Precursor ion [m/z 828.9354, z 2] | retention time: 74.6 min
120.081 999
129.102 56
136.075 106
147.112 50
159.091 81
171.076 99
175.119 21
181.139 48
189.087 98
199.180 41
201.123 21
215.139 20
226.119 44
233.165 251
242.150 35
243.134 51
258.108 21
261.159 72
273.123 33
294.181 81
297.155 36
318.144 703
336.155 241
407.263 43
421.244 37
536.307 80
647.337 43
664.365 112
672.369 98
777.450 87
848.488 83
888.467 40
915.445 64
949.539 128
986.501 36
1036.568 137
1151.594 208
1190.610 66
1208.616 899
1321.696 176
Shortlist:
1) STFIGN[+0.9840]STAIQELFK, probability 0.90
Elemental formula: C75H117N17O25; Theoretical neutral mass: 1655.8407 Da; Cleavages seen: 13 of 14
Annotated peaks: 120.081 (immonium F), 129.102 (y1-H2O), 147.112 (y1), 171.076 (b2-H2O), 189.087 (b2), 215.139 (internal-EL-CO), 233.165 (internal-FI-CO), 242.150 (internal-IQ), 243.134 (internal-EL), 258.108 (internal-QE), 261.159 (internal-FI), 294.181 (y2), 318.144 (b3-H2O), 336.155 (b3), 407.263 (y3), 536.307 (y4), 647.337 (y5-NH3), 664.365 (y5), 777.450 (y6), 848.488 (y7), 949.539 (y8), 1036.568 (y9), 1151.594 (y10), 1190.610 (y11-H2O), 1208.616 (y11), 1321.696 (y12)

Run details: Organism(s): Homo sapiens. Sample conditions: strain: HCA2-hTert; material: primary fibroblasts; genotype: ATG7 knockout; treatment: heavy SILAC labeling (13C6 Arg, 13C6 Lys); time: 4 days of labeling; medium: SILAC MEM with 15% dialyzed FBS; setting: confluent quiescent culture. The spectra were recorded with HCD fragmentation.